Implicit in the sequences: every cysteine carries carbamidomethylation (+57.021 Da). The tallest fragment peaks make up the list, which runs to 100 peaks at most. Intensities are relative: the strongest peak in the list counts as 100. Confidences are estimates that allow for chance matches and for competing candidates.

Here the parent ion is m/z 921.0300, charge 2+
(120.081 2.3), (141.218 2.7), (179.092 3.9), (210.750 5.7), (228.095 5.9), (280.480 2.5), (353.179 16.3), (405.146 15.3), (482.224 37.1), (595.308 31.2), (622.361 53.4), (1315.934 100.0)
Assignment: (pyro)-QIQELVEAIVLPIQHK
Estimated probability: 90%
Modifications: cyclisation to pyroglutamate on the N-terminus
Chemical formula: C85H141N21O24
Calculated monoisotopic mass: 1840.0458 Da
Precursor error: -0.2 ppm
Backbone bonds with an ion: 4 of 15
Protein's organism: Chlamydomonas reinhardtii
Neutral mass: 1840.045 Da
Peak identities: 622.361 [y5], 353.179 [b3], 482.224 [b4], 595.308 [b5]

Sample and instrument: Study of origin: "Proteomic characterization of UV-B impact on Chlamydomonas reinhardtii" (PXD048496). The sample originates from Chlamydomonas reinhardtii. The sample: material: cells, membrane-enriched pellet; treatment: UV-B; time: 16 h; medium: High Salt Medium. The protein sample was treated with trypsin for digestion. Instrument = Q Exactive HF.